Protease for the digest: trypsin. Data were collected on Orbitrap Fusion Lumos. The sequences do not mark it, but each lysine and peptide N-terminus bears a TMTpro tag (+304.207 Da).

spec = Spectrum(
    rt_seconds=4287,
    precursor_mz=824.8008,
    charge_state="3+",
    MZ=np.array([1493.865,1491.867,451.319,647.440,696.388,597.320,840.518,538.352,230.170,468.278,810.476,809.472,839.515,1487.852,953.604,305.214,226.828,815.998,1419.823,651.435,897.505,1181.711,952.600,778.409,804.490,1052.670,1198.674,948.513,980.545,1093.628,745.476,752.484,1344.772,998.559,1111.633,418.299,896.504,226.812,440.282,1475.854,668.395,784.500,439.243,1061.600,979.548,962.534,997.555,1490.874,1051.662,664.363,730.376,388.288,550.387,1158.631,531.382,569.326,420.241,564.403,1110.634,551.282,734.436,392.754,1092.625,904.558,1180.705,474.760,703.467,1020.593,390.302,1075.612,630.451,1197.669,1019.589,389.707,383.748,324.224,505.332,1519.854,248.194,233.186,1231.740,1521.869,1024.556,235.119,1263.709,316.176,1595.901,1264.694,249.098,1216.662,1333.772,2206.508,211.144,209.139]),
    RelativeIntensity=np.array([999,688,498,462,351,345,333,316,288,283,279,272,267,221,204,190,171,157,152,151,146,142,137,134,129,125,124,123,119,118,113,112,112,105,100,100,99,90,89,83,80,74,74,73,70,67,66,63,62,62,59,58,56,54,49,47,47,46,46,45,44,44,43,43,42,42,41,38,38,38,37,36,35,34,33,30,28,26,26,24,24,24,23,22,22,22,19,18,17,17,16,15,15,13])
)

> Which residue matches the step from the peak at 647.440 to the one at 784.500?
Gap of 137.060 observed, consistent with residue mass 137.059 for histidine (H).

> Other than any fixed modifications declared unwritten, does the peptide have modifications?
Yes, report deamidation on N1.

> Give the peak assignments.
451.319: y1 +K, 550.387: y2 +V, 647.440: y3 +P, 324.224: y3^2, 784.500: y4 +H, 392.754: y4^2, 420.241: b1 +N(+0.98), 551.282: b2 +M, 664.363: b3 +I, 778.409: b4 +N, 948.513: b6 +VA, 1061.600: b7 +L, 896.504: y14-NH3^2, 305.214: whole tag

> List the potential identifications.
N(+0.98)MINVALNNGTLQHPVK
Match confidence: 0.99

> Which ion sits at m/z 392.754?
The annotation at m/z 392.754 is y4^2, which stands for the last 4 residues (HPVK), charge 2+.

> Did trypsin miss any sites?
It has none.

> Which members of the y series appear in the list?
y1, y2, y3 and y4.